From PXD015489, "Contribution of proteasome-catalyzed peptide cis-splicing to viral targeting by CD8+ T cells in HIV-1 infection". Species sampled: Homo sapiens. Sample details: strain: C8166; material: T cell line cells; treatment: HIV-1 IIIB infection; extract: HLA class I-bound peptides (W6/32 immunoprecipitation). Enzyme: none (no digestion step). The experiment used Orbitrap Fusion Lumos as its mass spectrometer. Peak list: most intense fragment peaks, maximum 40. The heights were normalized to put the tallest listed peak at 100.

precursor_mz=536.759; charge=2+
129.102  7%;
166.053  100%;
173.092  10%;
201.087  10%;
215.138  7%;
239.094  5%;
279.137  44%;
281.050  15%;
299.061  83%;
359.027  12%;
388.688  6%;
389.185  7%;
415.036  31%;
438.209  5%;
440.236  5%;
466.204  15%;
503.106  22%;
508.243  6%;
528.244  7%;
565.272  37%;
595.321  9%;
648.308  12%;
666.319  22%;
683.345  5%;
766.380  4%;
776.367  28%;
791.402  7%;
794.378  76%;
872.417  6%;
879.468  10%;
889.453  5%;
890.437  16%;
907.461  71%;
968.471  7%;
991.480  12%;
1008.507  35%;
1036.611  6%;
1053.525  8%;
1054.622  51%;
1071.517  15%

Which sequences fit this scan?
AEQHVTQLM(ox) (0.99)

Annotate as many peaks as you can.
166.053 -> y(1); 794.378 -> b(7); 907.461 -> b(8); 279.137 -> y(2); 565.272 -> b(5); 776.367 -> b(7)-H2O; 666.319 -> b(6); 890.437 -> b(8)-NH3; 466.204 -> b(4); 648.308 -> b(6)-H2O; 173.092 -> a(2); 879.468 -> a(8); 201.087 -> b(2); 528.244 -> p-NH3^2; 215.138 -> y(2)-CH4SO; 389.185 -> y(3)-H2O; 508.243 -> y(4); 388.688 -> b(7)-H2O^2; 438.209 -> a(4); 889.453 -> b(8)-H2O; 766.380 -> a(7)

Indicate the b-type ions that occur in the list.
b2, b4, b5, b6, b7 and b8.

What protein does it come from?
Inner centromere protein (INCENP, Q9NQS7), residues 179 to 187.